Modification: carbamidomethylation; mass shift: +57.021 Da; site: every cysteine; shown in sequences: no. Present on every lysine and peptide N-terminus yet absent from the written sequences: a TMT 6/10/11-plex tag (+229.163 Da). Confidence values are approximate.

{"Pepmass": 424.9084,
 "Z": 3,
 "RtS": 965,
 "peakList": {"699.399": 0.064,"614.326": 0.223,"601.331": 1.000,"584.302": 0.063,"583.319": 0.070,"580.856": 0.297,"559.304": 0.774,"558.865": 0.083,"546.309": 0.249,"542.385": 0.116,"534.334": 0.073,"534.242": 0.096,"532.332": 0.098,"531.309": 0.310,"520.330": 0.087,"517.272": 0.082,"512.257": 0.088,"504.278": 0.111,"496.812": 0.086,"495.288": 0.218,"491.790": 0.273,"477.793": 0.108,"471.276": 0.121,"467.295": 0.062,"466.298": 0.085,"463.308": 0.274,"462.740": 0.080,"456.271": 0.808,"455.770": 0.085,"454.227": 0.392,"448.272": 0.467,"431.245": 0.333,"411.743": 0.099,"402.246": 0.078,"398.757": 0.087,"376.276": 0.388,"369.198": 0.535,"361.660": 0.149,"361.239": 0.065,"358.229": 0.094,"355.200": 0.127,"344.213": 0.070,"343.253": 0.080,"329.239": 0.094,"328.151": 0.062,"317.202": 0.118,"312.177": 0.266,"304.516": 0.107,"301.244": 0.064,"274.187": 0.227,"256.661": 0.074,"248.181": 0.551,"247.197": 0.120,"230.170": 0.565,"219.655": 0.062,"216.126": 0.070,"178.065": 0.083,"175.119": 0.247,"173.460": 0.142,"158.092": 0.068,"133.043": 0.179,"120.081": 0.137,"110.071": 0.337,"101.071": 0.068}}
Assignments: 101.071 imm. Q, 158.092 y1-NH3, 175.119 y1, 230.170 tag ion, 274.187 y2, 317.202 b1, 328.151 internal-PTE, 431.245 b2, 504.278 y4, 531.309 a3, 559.304 b3, 583.319 y5-H2O, 584.302 y5-NH3, 601.331 y5
Possible sequences:
1. SNQIPTEVR (0.99)
Modified residues: only the fixed ones; Mass error: -0.2 ppm; Share of listed intensity explained: 32%; From protein: FUN14 domain-containing protein 2 (FUNDC2, Q9BWH2); Location: 151-159; Species: Homo sapiens; Precursor neutral mass: 1271.703 Da

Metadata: Organism: Homo sapiens. The study asks why semen from a short ejaculatory abstinence gives better sperm quality and IVF outcomes. Normal men gave a semen sample after 3–7 days of abstinence and a second one after 1–3 hours, and sperm proteomes and protein lysine modifications were compared between the two abstinence periods. Sample conditions: material: sperm from semen; clinical group: normal. The digest was prepared with trypsin. The measurements used Orbitrap Fusion as the mass spectrometer and HCD for fragmentation.